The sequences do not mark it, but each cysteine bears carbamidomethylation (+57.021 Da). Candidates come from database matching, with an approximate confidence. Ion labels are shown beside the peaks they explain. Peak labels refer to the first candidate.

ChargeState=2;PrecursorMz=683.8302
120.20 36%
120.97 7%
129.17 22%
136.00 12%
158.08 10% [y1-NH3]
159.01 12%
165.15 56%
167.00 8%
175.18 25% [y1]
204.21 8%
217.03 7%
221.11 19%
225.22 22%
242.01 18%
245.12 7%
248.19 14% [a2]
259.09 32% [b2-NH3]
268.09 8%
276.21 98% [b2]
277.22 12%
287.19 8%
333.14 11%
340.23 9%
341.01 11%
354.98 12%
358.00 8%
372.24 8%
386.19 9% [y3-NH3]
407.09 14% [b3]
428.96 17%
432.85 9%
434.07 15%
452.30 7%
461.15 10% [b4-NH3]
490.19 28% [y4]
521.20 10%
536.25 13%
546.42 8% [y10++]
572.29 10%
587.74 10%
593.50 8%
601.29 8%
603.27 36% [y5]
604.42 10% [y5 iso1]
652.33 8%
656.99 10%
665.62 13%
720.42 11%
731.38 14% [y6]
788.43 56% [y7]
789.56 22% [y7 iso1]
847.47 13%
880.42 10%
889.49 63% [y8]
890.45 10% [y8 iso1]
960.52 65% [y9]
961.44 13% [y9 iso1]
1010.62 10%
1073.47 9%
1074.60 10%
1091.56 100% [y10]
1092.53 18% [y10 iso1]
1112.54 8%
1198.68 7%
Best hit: FQMATGQLSNNR
Certainty: 0.99
Modified residues: none | Calculated mass: 1365.6459 Da | Precursor mass error: -0.1 ppm | Protein match: Large ribosomal subunit protein uL29 (rpmC, A0QSD9) | Position in protein: 34-45 | Protein's organism: Mycolicibacterium smegmatis | Neutral mass: 1365.646 Da | Residues whose order the peaks leave open: F1-Q2, S9-N11

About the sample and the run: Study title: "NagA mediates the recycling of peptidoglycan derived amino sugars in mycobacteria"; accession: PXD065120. Sampled organism(s): Mycolicibacterium smegmatis. Sample details: material: whole cells; medium: Middlebrook 7H9; time: mid-exponential phase (OD600 0.8); genotype: wild type. Enzyme used for proteolysis: trypsin. The measurements were made on Orbitrap Fusion. Fragment tolerance: 0.5 m/z.